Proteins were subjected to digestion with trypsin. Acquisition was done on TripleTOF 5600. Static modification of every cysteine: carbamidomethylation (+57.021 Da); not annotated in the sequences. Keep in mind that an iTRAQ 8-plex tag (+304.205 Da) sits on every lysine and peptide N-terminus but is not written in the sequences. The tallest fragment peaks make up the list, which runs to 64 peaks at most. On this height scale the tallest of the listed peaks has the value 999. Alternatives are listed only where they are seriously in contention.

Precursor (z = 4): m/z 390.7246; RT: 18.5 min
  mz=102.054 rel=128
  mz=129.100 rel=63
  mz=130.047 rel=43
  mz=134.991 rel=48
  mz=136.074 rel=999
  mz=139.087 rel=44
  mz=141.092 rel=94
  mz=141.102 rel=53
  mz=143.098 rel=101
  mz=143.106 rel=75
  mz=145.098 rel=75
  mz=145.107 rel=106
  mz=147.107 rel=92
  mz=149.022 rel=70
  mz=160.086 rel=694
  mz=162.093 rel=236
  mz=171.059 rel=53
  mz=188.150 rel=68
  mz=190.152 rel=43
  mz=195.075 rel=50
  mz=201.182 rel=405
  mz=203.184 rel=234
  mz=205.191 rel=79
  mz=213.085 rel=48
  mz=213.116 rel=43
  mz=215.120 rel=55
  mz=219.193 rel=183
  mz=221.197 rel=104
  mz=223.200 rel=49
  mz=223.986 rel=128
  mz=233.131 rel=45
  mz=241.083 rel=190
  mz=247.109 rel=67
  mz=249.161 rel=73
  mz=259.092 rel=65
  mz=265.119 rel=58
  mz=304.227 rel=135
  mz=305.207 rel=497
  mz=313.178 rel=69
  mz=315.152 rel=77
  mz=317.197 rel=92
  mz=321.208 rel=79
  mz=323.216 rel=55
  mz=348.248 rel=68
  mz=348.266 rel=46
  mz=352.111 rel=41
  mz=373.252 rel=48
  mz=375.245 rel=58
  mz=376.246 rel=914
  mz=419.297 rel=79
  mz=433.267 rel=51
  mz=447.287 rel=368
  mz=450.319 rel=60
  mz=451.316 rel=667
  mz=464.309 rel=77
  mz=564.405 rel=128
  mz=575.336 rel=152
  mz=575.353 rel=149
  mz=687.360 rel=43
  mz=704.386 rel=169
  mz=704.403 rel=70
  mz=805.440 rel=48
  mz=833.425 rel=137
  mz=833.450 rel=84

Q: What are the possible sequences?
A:
1) AAQEEYIK | 0.99

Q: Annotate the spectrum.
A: 451.316: y1; 564.405: y2; 376.246: b1; 447.287: b2; 575.353: b3; 704.386: b4; 833.425: b5; 687.360: b4-NH3; 348.248: a1; 419.297: a2; 805.440: a5; 102.054: E immonium; 136.074: Y immonium

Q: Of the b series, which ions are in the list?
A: b1, b2, b3, b4 and b5.

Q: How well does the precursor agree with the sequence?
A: By calculation the m/z is 390.7277, which means an error of -7.9 ppm.

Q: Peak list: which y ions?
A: y1 and y2.